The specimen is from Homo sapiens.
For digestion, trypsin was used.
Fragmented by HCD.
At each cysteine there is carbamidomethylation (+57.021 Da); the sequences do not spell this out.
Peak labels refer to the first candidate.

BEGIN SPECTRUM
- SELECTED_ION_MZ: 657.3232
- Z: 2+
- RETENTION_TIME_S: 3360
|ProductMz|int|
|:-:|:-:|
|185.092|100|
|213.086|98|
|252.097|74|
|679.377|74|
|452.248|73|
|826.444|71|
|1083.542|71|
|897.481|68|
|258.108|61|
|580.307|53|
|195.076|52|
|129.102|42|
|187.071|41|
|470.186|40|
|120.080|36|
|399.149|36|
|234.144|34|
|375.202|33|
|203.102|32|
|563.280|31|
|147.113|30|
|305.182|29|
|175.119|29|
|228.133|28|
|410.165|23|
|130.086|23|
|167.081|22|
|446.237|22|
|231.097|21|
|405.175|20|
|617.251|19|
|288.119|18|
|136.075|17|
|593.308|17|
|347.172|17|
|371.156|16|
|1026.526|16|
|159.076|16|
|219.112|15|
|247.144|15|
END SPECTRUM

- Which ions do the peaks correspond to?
  immonium F = 120.080, y1-H2O = 129.102, y1-NH3 = 130.086, y1 = 147.113, TG internal = 159.076, GE internal = 187.071, a2 = 203.102, b2-H2O = 213.086, AF internal = 219.112, VQ internal = 228.133, b2 = 231.097, y2 = 234.144, FV internal = 247.144, GEA internal = 258.108, b3 = 288.119, y3 = 305.182, QFA internal = 347.172, FVQ internal = 375.202, b4-H2O = 399.149, GEAF internal = 405.175, AFVQ internal = 446.237, y4 = 452.248, b5-H2O = 470.186, y5-NH3 = 563.280, y5 = 580.307, b6-H2O = 617.251, y6 = 679.377, y7 = 826.444, y8 = 897.481, y9 = 1026.526, y10 = 1083.542

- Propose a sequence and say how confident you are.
  [+42.0106]-STGEAFVQFASK - firm

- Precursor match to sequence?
  The computed m/z is 657.3222; the error is therefore +1.5 ppm.

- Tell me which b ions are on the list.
  b2 and b3.

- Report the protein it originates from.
  Heterogeneous nuclear ribonucleoprotein H3 (HNRNPH3, P31942), residues 56 to 67.